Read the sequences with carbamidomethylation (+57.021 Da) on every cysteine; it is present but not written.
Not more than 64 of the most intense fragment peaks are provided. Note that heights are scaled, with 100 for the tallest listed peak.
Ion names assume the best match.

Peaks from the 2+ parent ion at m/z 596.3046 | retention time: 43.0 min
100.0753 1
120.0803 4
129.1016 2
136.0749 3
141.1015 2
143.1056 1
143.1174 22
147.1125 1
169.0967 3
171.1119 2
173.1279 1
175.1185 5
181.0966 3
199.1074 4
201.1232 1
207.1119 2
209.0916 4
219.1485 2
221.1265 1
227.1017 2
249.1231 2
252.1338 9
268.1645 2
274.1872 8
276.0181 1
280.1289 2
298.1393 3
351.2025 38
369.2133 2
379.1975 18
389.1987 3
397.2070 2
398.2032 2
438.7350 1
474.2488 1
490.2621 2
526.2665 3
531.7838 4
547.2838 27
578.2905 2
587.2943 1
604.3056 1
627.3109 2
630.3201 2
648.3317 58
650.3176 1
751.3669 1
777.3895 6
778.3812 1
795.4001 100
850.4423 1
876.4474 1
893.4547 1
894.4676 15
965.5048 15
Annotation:
mz,ion
120.0803,imm. F
141.1015,internal PA-CO
143.1174,internal AV-CO
169.0967,internal PA
171.1119,internal AV
175.1185,y1
199.1074,a2
209.0916,b2-H2O
221.1265,internal FT-CO
227.1017,b2
249.1231,internal FT
268.1645,internal PAV
274.1872,y2
280.1289,b3-H2O
298.1393,b3
369.2133,a4
379.1975,b4-H2O
389.1987,y7-H2O 2+
397.2070,b4
398.2032,y7 2+
438.7350,y8-H2O 2+
474.2488,y9-H2O 2+
490.2621,y4
526.2665,b5-H2O
531.7838,y10 2+
547.2838,y5
587.2943,precursor-H2O 2+
627.3109,b6-H2O
630.3201,y6-H2O
648.3317,y6
777.3895,y7-H2O
795.4001,y7
894.4676,y8
965.5048,y9
What it could be:
- EPAVFTGSEVR (prob. 99%)
Modified residues: none
Precursor mass error: +1.3 ppm
Share of listed intensity explained: 81%
Organism: Pisum sativum
Observed mass: 1190.595 Da
Order taken from the database: S8-E9

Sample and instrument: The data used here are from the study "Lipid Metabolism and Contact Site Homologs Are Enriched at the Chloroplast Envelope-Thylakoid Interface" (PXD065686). Sampled organism(s): Lathyrus oleraceus. Conditions of this sample: material: chloroplast membrane fraction; extract: sucrose gradient membrane fraction, in-gel tryptic digest. The sample was digested using trypsin. Run on Orbitrap Eclipse.